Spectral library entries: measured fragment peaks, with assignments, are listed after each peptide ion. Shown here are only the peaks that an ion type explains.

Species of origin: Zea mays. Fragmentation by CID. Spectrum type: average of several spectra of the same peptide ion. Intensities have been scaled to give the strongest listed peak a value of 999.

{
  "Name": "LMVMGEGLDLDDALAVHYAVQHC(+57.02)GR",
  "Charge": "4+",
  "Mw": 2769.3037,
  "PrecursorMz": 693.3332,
  "mass": [217.135, 344.192, 613.783, 657.276, 661.298, 705.845, 741.362, 798.875, 809.700, 827.384, 842.720, 856.388, 912.932, 970.448, 990.446, 1055.493, 1148.528],
  "height": [329, 296, 372, 283, 290, 407, 400, 887, 274, 440, 282, 516, 450, 999, 284, 239, 298],
  "label": ["a_2", "b_3", "y_10^2", "y_5", "b_6", "y_12^2", "y_13^2", "y_14^2", "y_22^3", "y_7", "y_23^3", "y_15^2", "y_16^2", "y_17^2", "y_8", "y_19^2", "y_21^2"]
}
Assignment confidence: very strong

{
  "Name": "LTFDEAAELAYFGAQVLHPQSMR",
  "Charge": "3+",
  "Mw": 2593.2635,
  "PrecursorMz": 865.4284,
  "mass": [344.193, 364.141, 392.137, 463.175, 477.231, 493.186, 588.258, 606.269, 612.310, 618.293, 649.311, 659.301, 677.304, 685.844, 748.341, 755.352, 767.374, 767.877, 768.368, 802.893, 859.371, 859.435, 859.745, 868.433, 877.384, 878.376, 923.950, 959.473, 967.503, 990.463, 994.991, 1095.561, 1117.024, 1181.543, 1190.559, 1223.613],
  "height": [214, 180, 185, 246, 286, 176, 221, 388, 284, 999, 238, 366, 349, 325, 479, 639, 532, 669, 203, 668, 230, 741, 180, 297, 403, 236, 727, 725, 201, 186, 772, 185, 267, 175, 254, 175],
  "label": ["b_3-H2O", "internal TFD", "internal FDE", "internal FDEA", "b_4", "internal TFDE", "b_5-H2O", "b_5", "y_11^2", "y_5", "a_6", "b_6-H2O", "b_6", "y_12^2", "b_7", "y_6", "y_13^2", "y_13^2 iso1", "y_13^2 iso2", "y_14^2", "b_8-H2O", "y_15^2", "prec-NH3^3", "y_7", "b_8", "b_8 iso1", "y_16^2", "y_17^2", "y_8", "b_9", "y_18^2", "y_9", "y_20^2", "y_21-H2O^2", "y_21^2", "y_11"]
}
Assignment confidence: very strong

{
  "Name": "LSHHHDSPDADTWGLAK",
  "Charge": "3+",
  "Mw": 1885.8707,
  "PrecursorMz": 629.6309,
  "mass": [364.162, 407.677, 475.234, 513.716, 537.260, 549.235, 562.918, 574.324, 591.930, 606.746, 623.618, 675.370, 727.317, 775.345, 778.820, 790.398, 796.333, 814.347, 861.430, 870.878, 887.386, 976.461, 1073.510],
  "height": [296, 502, 249, 582, 999, 304, 427, 317, 532, 456, 864, 463, 422, 253, 395, 736, 316, 787, 658, 215, 261, 468, 514],
  "label": ["b_6^2", "b_7^2", "b_4", "b_9^2", "y_10^2", "b_10^2", "y_15^3", "y_5", "y_16^3", "b_11^2", "prec-H2O^3", "y_6", "b_6", "y_14^2", "b_14^2", "y_7", "b_7-H2O", "b_7", "y_8", "b_16^2", "y_16^2", "y_9", "y_10"]
}
Assignment confidence: very strong